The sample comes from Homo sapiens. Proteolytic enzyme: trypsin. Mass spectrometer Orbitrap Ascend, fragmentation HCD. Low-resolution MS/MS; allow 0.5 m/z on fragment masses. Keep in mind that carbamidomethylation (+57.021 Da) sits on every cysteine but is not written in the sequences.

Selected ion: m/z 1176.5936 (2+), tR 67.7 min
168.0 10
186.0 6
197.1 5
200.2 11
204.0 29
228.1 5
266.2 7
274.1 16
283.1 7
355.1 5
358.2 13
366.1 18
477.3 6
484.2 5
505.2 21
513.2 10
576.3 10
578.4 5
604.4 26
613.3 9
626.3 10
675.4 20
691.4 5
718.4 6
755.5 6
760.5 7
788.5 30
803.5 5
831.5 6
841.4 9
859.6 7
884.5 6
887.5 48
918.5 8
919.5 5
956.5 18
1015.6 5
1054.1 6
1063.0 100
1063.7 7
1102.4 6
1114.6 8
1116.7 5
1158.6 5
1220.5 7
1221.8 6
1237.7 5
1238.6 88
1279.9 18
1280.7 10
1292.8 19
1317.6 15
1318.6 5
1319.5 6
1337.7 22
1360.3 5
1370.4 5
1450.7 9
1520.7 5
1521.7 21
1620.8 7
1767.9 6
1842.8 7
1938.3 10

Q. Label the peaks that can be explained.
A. 283.1 = y2, 513.2 = y4, 626.3 = y5, 755.5 = y6, 1238.6 = y10, 1337.7 = y11, 1450.7 = y12, 1521.7 = y13, 1620.8 = y14, 1767.9 = y15, 1063.0 = y18^2+, 228.1 = b2, 831.5 = b7, 1015.6 = b9, 1114.6 = b10, 266.2 = y2-NH3, 1220.5 = y10-H2O, 1319.5 = y11-H2O, 1054.1 = y18-H2O^2+, 200.2 = a2, 803.5 = a7

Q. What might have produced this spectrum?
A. NIPPYFVALVPQEEELDDQK(+8.01)
Match confidence: 99%
Next best: none

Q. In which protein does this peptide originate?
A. X-ray repair cross-complementing protein 6 (XRCC6, P12956), residues 405 to 424.

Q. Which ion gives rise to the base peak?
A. m/z 1063.0, ion y18^2+, the last 18 residues (PPYFVALVPQEEELDDQK), charge 2+.

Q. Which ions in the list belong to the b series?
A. b2, b7, b9 and b10.

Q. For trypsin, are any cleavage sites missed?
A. Count: 0.